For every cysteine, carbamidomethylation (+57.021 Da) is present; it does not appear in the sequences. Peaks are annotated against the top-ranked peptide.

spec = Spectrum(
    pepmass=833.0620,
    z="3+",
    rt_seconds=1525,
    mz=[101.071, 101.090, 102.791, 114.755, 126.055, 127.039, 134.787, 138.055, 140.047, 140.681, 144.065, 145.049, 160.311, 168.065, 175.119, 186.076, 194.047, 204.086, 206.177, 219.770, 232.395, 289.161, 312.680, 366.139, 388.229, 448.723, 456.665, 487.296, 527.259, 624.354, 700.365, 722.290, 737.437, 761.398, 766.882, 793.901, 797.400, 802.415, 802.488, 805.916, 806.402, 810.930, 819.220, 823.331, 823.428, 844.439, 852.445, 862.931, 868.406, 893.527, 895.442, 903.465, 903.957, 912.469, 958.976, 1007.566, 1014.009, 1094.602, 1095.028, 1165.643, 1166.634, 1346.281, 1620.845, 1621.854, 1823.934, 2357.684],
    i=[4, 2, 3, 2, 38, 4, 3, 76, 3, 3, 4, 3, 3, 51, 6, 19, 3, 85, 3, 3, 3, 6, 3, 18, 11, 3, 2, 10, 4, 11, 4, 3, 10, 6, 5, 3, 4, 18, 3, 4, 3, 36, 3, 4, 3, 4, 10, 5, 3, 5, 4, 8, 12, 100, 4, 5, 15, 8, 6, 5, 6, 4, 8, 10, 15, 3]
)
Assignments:
175.119	y1
289.161	y2
388.229	y3
487.296	y4
624.354	y5
312.680	y5 2+
737.437	y6
893.527	y8
1007.566	y9
1094.602	y10
1165.643	y11
761.398	y14 2+
527.259	b5
138.055	HexNAc fragment
144.065	HexNAc fragment
168.065	HexNAc-2H2O
186.076	HexNAc-H2O
204.086	HexNAc
366.139	HexHexNAc
810.930	Y0 2+
912.469	Y1 2+
1014.009	Y2 2+
1095.028	Y3 2+
1620.845	Y0
1823.934	Y1
101.071	Q immonium
1621.854	Y0 M+1
Ranking: {"VNQNASNGVIHVVNR carrying about 876 Da of N-glycan of unsettled composition": "90%"}

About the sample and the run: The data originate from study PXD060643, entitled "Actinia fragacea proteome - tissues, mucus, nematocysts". Material from Actinia fragacea was analysed. Sample details: material: nematocysts; extract: SDT buffer protein extract, trypsin digest. The proteins were cleaved with trypsin. For these measurements the instrument was Q Exactive HF.